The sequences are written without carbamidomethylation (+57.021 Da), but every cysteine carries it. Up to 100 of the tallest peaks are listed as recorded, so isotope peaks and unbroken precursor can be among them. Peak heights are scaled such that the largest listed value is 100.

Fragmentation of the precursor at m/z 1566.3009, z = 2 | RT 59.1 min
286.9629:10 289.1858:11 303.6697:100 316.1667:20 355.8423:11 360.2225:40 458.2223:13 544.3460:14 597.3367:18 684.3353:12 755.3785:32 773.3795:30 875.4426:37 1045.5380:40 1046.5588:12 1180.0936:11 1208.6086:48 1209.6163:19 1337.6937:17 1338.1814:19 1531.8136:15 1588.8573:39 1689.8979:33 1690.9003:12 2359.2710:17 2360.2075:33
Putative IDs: {"AVEGTPFAPLAEQMTGPLIYGISEDAIAAAK": "fairly confident"}
Calculated monoisotopic mass: 3130.5897 Da | Mass error: -0.8 ppm | Residues the ladder does not order: A1-T5, P6-A8, P9-M14, G16-I19, G21-I22, S23-D25, A26-I27, A29-K31
Peaks accounted for: 289.1858 y3 +AAK | 360.2225 y4 +A | 544.3460 y6 +AI | 875.4426 y9 +SED | 1045.5380 y11 +GI | 1208.6086 y12 +Y | 1588.8573 y16 | 1689.8979 y17 +T | 1337.6937 y26^2 | 458.2223 b5 | 773.3795 b8 +PFA | 684.3353 b7-H2O | 316.1667 internal PFA | 597.3367 internal PFAPLA | 1209.6163 y12 iso1 | 1690.9003 y17 iso1

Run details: Sampled organism(s): Burkholderia sp. H5.7(2011). Recorded for this sample: strain: SRS-46; genome: SAMN08567954; material: cells; treatment: untreated (no uranium); dose: 0 µM uranium; time: 1 day; medium: 4 M medium with 0.04% yeast extract. The digesting enzyme was trypsin. Instrument for these spectra: Q Exactive.